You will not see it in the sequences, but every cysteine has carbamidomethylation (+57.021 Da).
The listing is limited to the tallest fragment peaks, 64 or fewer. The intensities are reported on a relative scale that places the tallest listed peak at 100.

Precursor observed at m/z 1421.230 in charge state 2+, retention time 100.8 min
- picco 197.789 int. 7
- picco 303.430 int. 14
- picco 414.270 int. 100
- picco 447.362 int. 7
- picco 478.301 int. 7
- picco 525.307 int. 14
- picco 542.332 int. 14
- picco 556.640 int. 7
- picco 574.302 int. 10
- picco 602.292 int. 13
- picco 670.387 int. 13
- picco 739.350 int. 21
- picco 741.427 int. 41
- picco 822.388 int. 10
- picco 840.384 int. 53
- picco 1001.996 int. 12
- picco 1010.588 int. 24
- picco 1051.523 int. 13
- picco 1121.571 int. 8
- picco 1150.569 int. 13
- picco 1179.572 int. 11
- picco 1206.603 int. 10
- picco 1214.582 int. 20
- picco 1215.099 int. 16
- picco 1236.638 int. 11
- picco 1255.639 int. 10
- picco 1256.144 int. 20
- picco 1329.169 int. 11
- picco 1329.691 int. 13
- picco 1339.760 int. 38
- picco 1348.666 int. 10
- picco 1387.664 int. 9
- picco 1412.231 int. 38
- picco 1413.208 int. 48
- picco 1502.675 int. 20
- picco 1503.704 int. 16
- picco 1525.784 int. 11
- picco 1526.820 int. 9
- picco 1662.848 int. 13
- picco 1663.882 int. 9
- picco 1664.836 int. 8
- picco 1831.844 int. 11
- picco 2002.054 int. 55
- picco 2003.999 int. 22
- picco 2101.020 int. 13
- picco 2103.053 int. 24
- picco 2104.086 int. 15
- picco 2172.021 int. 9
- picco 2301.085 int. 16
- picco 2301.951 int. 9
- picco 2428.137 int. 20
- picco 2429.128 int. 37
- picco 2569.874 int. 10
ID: SPFGGGVHTPELHADSLEGLVAQQPGLK (confidence 90%)
Formula: C126H197N35O40 | Calculated mass: 2840.4457 Da | Bonds covered: 14 of 27 | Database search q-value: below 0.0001 | Organism: Bacillus atrophaeus | Order not shown by the fragments: S1-P2, G4-V7, P10-L12, S16-E18, G19-V21, P25-K28
Peak labels:
y4	414.270
y5-NH3	525.307
y5	542.332
b7	602.292
y6	670.387
b8	739.350
y7	741.427
b9-H2O	822.388
b9	840.384
y10	1010.588
b23²⁺	1150.569
b12	1179.572
b24²⁺	1214.582
y25²⁺	1255.639
y25²⁺ iso1	1256.144
y26²⁺	1329.169
y13	1339.760
b14	1387.664
p-H2O²⁺	1412.231
b15	1502.675
y15	1525.784
y16	1662.848
b18	1831.844
y19	2002.054
b21	2101.020
y20	2103.053
b22	2172.021
b24	2428.137
b24 iso1	2429.128

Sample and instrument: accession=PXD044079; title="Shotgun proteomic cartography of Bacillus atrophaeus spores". The sample is from Bacillus atrophaeus ATCC 9372. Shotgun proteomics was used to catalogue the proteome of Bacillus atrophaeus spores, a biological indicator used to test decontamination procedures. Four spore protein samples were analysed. The sample: strain: ATCC 9372; material: spores; extract: SDS-PAGE single band, trypsin digest. Digestion enzyme: trypsin. Measurements were performed with Q Exactive HF as the instrument.